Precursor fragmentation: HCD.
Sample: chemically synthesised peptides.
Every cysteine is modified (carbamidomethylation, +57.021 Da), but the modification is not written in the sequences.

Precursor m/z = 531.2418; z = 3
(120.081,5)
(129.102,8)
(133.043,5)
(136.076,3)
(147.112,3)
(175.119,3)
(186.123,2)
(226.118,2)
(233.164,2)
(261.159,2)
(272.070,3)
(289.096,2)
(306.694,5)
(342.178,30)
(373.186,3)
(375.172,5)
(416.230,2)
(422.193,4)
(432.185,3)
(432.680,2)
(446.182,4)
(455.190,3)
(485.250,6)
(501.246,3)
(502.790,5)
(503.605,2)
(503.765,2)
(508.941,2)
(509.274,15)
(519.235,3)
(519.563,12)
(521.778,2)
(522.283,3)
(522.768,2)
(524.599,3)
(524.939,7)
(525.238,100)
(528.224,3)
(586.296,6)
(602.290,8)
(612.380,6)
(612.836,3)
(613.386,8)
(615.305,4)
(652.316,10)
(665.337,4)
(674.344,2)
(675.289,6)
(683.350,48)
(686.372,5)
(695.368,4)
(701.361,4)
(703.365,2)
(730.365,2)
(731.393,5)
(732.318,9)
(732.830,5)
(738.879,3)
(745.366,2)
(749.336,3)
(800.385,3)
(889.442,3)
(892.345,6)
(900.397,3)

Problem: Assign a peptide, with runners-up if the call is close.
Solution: QCGKAFGCPTYFR, 0.99

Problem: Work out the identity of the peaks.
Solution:
- 175.119: y1
- 485.250: y3
- 586.296: y4
- 683.350: y5
- 342.178: y5^2
- 422.193: y6^2
- 900.397: y7
- 652.316: y11^2
- 289.096: b2
- 749.336: b7
- 375.172: b7^2
- 455.190: b8^2
- 665.337: y5-H2O
- 272.070: b2-NH3
- 528.224: b5-NH3
- 675.289: b6-NH3
- 892.345: b8-NH3
- 446.182: b8-H2O^2
- 525.238: parent-H2O^3
- 186.123: int GK
- 120.081: imm(F)
- 133.043: imm(C(cam))
- 136.076: imm(Y)
Another precursor seems to contribute: DKPGVYTQVTYYR, 3+, precursor 530.60. Ions: y3 501.246, y4 602.290, y5 701.361, b8 889.442